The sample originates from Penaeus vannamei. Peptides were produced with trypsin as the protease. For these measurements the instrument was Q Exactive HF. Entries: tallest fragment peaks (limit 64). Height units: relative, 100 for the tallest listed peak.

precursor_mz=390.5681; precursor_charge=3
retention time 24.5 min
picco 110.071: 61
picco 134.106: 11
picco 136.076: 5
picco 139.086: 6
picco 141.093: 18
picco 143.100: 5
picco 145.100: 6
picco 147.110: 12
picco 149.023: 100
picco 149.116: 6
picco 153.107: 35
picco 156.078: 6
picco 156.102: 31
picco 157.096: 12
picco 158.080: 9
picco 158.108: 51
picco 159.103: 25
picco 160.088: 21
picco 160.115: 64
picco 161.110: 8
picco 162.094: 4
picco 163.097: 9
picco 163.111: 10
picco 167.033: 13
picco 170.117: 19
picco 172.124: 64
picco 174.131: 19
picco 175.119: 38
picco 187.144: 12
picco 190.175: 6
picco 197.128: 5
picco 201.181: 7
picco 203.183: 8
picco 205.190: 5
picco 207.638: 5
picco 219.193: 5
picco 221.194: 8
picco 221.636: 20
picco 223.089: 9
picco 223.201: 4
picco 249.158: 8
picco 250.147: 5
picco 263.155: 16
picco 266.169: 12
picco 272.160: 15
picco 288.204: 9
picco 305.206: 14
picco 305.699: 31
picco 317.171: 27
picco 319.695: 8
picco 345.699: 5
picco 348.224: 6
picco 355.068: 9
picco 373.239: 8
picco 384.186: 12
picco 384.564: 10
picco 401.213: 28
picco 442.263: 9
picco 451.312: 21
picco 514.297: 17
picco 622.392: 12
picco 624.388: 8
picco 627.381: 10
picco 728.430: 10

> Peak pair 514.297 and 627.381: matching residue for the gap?
A difference of 113.084 is observed; it matches leucine or isoleucine (L/I), residue mass 113.084.

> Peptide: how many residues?
7 residues.

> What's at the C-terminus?
That is arginine (R).

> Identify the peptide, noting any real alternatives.
[+304.2054]-HTLLPER (confidence 98%)

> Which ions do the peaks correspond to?
- 110.07: imm(H)
- 175.12: y1
- 221.64: b1^2+
- 263.16: b2-18^2+
- 272.16: b2^2+
- 319.70: b3-18^2+
- 384.19: y3-17
- 384.56: prec-18^3+
- 401.21: y3
- 514.30: y4
- 627.38: y5
- 728.43: y6

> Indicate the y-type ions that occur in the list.
y1, y3, y4, y5 and y6.

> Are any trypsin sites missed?
Count: 0.